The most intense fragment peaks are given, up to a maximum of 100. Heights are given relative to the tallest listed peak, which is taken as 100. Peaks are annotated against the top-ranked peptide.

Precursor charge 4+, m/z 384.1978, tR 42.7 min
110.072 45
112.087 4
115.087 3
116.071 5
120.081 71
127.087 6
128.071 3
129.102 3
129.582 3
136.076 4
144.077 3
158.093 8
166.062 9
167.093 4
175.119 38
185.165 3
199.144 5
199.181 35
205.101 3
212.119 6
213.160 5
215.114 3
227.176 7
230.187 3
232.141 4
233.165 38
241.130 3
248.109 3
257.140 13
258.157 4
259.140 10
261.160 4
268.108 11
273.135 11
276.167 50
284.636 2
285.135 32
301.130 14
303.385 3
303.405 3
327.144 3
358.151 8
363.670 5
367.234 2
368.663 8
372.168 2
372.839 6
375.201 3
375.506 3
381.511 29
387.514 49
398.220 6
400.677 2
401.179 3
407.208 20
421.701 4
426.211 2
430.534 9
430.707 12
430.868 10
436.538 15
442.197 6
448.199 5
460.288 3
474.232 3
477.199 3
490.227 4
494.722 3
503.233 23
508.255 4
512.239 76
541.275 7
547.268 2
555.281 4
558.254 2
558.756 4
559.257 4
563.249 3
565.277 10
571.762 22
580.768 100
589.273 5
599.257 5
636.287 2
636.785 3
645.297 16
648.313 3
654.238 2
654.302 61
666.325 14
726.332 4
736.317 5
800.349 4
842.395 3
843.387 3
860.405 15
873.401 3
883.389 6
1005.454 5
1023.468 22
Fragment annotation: immonium H (110.07), immonium R-NH3 (112.09), immonium F (120.08), y2-H2O²⁺ (129.58), immonium Y (136.08), y1-NH3 (158.09), y1 (175.12), a2 (199.18), b2 (227.18), internal-IF-CO (233.17), internal-FH-CO (257.14), y2-H2O (258.16), y2-NH3 (259.14), internal-IF (261.16), internal-HY-CO (273.14), y2 (276.17), internal-FH (285.14), internal-HY (301.13), internal-YH[+57.0215] (358.15), y9³⁺ (387.51), internal-IFH (398.22), y3 (407.21), y7-H2O²⁺ (421.70), y7²⁺ (430.71), y10³⁺ (436.54), internal-FHY (448.20), y11³⁺ (474.23), y8-H2O²⁺ (503.23), y4 (508.26), y8²⁺ (512.24), y5-H2O (547.27), b9-H2O²⁺ (555.28), y5 (565.28), y9-H2O²⁺ (571.76), y9²⁺ (580.77), y10-H2O²⁺ (645.30), y6-H2O (648.31), y10²⁺ (654.30), y6 (666.33), y7-H2O (842.40), y7-NH3 (843.39), y7 (860.41), y8-H2O (1005.45), y8 (1023.47)
Peptide call: IIFHYH[+57.0215]TGTMTR
P(correct): 0.90
Mods: carbamidomethylation on H6
Elemental formula: C69H104N20O18S
Mass error: +4.1 ppm
Explained intensity: 78%
Backbone bonds with an ion: 11 of 11
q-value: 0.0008
Protein: F420-dependent formate dehydrogenase 1 subunit alpha (fdhA1, Q6LXQ1)
Protein positions: 569-580
Species: Methanococcus maripaludis
Residues whose order the peaks leave open: none

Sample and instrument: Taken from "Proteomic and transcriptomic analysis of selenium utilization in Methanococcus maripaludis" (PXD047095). Organism(s): Methanococcus maripaludis. The study asks which genes and proteins of the methanogenic archaeon Methanococcus maripaludis respond to selenium supply. Five replicate cultures grown with selenite (culture 0) were serially passaged eight times in selenium-free medium (cultures 1 to 8), and the proteome and transcriptome of selenium-adequate and selenium-depleted cells were compared. Selenium sources and putative transporter mutants were further tested with a reporter strain. Proteolysis: trypsin. Measured on Q Exactive (HCD).